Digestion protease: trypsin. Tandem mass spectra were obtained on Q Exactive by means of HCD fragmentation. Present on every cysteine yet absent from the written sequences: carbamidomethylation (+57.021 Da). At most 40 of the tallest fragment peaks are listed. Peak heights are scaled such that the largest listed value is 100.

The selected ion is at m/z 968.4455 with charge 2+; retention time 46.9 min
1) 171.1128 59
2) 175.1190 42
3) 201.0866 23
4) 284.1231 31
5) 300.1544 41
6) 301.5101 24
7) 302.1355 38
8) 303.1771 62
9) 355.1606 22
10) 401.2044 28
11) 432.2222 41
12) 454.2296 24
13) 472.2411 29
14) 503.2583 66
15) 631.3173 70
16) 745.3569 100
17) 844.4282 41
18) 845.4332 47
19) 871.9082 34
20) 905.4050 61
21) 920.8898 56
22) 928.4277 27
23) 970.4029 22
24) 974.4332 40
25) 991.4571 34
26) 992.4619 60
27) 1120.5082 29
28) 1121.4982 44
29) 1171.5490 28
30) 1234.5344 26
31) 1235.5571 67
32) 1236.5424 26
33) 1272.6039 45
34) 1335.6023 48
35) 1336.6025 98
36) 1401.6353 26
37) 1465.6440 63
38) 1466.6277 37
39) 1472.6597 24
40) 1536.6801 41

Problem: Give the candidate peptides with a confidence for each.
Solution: VAETAETNEM[+15.9949]VNGAAEQR (0.90)

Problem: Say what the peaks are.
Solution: y7 at 745.3569, y6 at 631.3173, y4 at 503.2583, y2 at 303.1771, b2 at 171.1128, y12 at 1335.6023, y1 at 175.1190, y3 at 432.2222, b3 at 300.1544, y8 at 844.4282, y9-17 at 974.4332, internal-AET at 302.1355, y9 at 991.4571, internal-AET-18 at 284.1231, y10 at 1120.5082, b5 at 472.2411, b4 at 401.2044, y11 at 1234.5344, b5-18 at 454.2296, internal-AE at 201.0866

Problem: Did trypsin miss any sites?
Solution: No, none.

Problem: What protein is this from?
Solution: Spectrin beta chain (SPTBN1, A0A1D5PJY1, Gallus gallus), residues 2140 to 2157.

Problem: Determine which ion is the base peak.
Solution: The identity of the m/z 745.3569 peak is y7: the last 7 residues (NGAAEQR), charge 1+.